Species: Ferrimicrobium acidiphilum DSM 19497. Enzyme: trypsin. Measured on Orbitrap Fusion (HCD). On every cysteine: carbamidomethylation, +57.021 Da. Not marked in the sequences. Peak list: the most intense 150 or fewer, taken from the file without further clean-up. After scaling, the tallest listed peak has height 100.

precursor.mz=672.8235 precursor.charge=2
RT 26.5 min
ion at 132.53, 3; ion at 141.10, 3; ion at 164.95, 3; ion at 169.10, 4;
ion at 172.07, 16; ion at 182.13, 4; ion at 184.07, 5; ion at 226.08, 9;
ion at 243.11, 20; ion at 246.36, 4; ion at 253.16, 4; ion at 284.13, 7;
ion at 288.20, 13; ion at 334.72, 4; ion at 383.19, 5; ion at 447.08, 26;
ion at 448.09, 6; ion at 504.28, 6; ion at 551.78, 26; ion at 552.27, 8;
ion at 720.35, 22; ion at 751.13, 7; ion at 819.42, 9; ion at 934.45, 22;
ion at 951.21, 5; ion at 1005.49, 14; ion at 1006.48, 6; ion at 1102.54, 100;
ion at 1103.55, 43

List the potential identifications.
{"NGAPADVTDTDLR": 0.99}

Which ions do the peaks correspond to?
141.10 = internal AP-CO, 169.10 = internal AP, 172.07 = b2, 226.08 = b3-NH3, 243.11 = b3, 284.13 = internal PAD, 288.20 = y2, 383.19 = internal PADV, 504.28 = y4, 551.78 = y10²⁺, 552.27 = y10²⁺ iso1, 720.35 = y6, 819.42 = y7, 934.45 = y8, 1005.49 = y9, 1102.54 = y10, 1103.55 = y10 iso1